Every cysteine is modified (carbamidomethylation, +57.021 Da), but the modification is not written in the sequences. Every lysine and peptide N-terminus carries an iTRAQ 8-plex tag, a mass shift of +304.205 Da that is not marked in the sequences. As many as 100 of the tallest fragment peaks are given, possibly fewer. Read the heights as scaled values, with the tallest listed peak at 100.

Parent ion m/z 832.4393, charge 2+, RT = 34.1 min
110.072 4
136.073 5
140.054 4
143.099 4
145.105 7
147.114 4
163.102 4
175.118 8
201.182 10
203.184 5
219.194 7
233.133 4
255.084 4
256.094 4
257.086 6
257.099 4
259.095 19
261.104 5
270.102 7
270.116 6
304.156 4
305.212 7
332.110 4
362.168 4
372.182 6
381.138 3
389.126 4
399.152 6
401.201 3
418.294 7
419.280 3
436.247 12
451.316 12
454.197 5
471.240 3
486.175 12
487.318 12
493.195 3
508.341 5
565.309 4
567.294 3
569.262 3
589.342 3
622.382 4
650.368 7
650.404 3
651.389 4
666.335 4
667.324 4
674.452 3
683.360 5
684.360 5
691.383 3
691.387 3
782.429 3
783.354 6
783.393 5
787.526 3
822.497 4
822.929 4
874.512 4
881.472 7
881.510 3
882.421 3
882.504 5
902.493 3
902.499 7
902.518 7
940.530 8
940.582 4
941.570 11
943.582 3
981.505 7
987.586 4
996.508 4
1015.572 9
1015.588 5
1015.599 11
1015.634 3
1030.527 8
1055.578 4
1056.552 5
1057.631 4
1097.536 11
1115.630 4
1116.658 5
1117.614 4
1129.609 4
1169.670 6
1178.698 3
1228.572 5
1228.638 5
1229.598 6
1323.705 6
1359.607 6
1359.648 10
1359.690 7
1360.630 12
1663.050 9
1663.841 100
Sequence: MMTDVVPYTFR - 90%
Mods: only the fixed ones
Calculated monoisotopic mass: 1662.8416 Da
Error: +13.5 ppm
Matched intensity: 27%
Bond coverage: 7 of 10
Observed mass: 1662.864 Da
Order not fixed by the main ion series: P7-F10
Peak assignments: 136.073 -> Imm-Y, 175.118 -> y1, 305.212 -> tag ion, 436.247 -> b1, 567.294 -> b2, 569.262 -> y4-NH3, 666.335 -> y5-NH3, 683.360 -> y5, 782.429 -> y6, 783.354 -> b4, 881.472 -> y7, 882.421 -> b5, 981.505 -> b6, 996.508 -> y8, 1663.841 -> precursor

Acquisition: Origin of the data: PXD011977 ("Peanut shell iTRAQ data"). Sample origin: Arachis hypogaea. Conditions of this sample: run type: fraction series; material: shell; extract: high-pH reversed-phase peptide fraction; itraq channels: mixed treatment conditions. The peptides result from digestion with trypsin. Analysis was carried out on TripleTOF 5600.